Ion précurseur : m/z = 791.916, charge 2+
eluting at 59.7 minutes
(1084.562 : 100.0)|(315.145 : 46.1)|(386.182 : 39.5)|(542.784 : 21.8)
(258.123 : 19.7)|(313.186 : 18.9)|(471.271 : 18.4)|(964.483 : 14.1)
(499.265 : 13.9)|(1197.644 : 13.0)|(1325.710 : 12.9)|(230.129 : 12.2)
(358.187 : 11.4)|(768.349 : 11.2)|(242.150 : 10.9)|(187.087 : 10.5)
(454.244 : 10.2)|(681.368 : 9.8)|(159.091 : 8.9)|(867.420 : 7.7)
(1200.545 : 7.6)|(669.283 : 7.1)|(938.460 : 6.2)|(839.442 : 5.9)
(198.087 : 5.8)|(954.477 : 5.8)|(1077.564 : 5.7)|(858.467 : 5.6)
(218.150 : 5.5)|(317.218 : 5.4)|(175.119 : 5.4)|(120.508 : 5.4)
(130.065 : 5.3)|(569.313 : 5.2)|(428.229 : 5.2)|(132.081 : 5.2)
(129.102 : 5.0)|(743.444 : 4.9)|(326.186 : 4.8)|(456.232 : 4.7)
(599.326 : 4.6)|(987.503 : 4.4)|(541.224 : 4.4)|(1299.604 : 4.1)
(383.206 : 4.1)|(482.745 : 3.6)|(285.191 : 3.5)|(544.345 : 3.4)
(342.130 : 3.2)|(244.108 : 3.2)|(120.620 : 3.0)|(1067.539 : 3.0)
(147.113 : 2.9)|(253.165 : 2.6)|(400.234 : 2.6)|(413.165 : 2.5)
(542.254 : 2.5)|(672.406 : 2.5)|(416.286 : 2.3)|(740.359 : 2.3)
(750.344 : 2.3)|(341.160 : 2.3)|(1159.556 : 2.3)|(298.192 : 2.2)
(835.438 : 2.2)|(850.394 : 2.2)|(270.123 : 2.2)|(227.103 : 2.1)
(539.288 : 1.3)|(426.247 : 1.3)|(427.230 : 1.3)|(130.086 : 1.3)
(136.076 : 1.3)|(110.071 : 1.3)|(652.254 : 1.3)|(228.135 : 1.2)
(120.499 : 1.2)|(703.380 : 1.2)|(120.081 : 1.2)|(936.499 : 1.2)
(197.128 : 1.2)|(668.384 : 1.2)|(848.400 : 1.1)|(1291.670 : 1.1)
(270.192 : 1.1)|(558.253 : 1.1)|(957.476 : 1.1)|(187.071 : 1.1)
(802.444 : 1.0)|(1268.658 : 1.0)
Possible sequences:
* AWGALPEDAQQVVAK (prob. 0.99)
PTMs: none | Chemical formula: C71H111N19O22 | Share of listed intensity explained: 65% | Bond coverage: 13 of 14 | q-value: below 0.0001 | From protein: TRAP dicarboxylate transporter, DctP subunit (Pden_4817, A1BBI4) | Residues: 251-265 | Precursor neutral mass: 1581.817 Da
Annotation: 129.10 y1-18; 130.09 y1-17; 147.11 y1; 159.09 immonium W; 187.07 internal DA; 218.15 y2; 227.10 internal PE; 228.14 internal QV; 230.13 a2; 242.15 internal GAL; 244.11 internal WG; 258.12 b2; 315.15 b3; 317.22 y3; 342.13 internal PED; 358.19 a4; 386.18 b4; 413.17 internal PEDA; 416.29 y4; 427.23 internal AQQV; 428.23 internal WGAL; 471.27 a5; 499.27 b5; 541.22 internal PEDAQ; 542.78 y10^2; 544.35 y5; 599.33 y11^2; 669.28 internal PEDAQQ; 672.41 y6; 743.44 y7; 858.47 y8; 987.50 y9; 1067.54 y10-17; 1084.56 y10; 1197.64 y11; 1325.71 y13
Probable second peptide in the scan: LRPGAADPGEIVDMDGNVLGSHR, 3+, precursor 792.73. Ions: 175.12 y1; 270.19 b2; 456.23 y4; 569.31 y5; 668.38 y6; 681.37 b7; 835.44 b9; 839.44 y8; 954.48 y9; 964.48 b10; 1077.56 b11; 1200.55 y11; 1291.67 b13; 1299.60 y12

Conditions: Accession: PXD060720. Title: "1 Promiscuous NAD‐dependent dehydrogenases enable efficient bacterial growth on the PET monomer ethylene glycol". Material from Paracoccus denitrificans SD1 was analysed. Sample conditions: material: cells. The digest was prepared with trypsin. Setup: Orbitrap Exploris 480, HCD.